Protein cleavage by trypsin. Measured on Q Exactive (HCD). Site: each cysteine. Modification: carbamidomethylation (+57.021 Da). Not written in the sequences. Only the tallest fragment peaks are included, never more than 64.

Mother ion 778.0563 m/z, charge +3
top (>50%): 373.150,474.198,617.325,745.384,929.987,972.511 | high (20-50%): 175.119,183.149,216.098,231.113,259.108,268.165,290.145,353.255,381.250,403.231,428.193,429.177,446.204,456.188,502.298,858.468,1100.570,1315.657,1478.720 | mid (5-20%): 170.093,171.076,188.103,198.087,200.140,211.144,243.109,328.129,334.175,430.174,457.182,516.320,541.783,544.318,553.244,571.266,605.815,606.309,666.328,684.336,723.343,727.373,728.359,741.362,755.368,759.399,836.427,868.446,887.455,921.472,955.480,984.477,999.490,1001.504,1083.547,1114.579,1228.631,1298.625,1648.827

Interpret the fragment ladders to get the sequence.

Precursor record: m/z 778.0563 | charge 3+ | neutral mass 2331.147 Da.

The y series is read from the C-terminus and starts from water plus a proton (19.018):
y1 175.119: +156.101 = R
y2 290.145: +115.026 = D
y3 403.231: +113.086 = L/I
y4 502.298: +99.067 = V
y5 617.325: +115.027 = D
y6 745.384: +128.059 = Q
y7 858.468: +113.084 = L/I
y8 972.511: +114.043 = N
y9 1100.570: +128.059 = Q
y10 1228.631: +128.061 = Q
y11 1315.657: +87.026 = S
y12 1478.720: +163.063 = Y
y14 1648.827: +170.107 = tentatively A + V, or G + L/I, order unknown
Subtracting the last y ion from MH+: 683.33 = an unread stretch

The b ions, taken from the N-terminus, build up from a proton (1.007):
b2 259.108: +258.101 = a mass that would fit E + E
b3 373.150: +114.042 = N
b4 474.198: +101.048 = T
b6 684.336: +210.138 = tentatively L/I + P, order unknown
b7 741.362: +57.026 = G

Across the two ladders, b 741.362 to the complement of y 1478.720: 113.08 = L/I

That gives [258.101]NT[210.138]GLYSQQNLQDVLDR; these steps do not settle the rest. L = Leu or Ile.

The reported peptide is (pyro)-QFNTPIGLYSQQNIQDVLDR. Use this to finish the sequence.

(pyro)-QF accounts for the 258.101 gap (calc. 258.100).
PI accounts for the 210.138 gap (calc. 210.137).
Calculated mass 2331.150 Da; observed 2331.147 Da.

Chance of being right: 0.99
Annotation:
y1 175.119
int(PI-CO) 183.149
int(NT-CO) 188.103
int(NT-H2O) 198.087
int(PI) 211.144
int(NT) 216.098
a2 231.113
int(QN) 243.109
b2 259.108
int(PIG) 268.165
y2 290.145
int(GLY) 334.175
b3 373.150
int(PIGL) 381.250
y3 403.231
a4 446.204
b4-H2O 456.188
b4 474.198
y4 502.298
y9-H2O²⁺ 541.783
b5-H2O 553.244
y10-H2O²⁺ 605.815
y10-NH3²⁺ 606.309
y5 617.325
b6-H2O 666.328
b6 684.336
b7-H2O 723.343
y6-H2O 727.373
y6-NH3 728.359
b7 741.362
y6 745.384
b8-H2O 836.427
y7 858.468
y16-NH3²⁺ 921.472
y16²⁺ 929.987
y8-NH3 955.480
y8 972.511
b9-H2O 999.490
y9-NH3 1083.547
y9 1100.570
y10 1228.631
y11-NH3 1298.625
y11 1315.657
y12 1478.720
y14 1648.827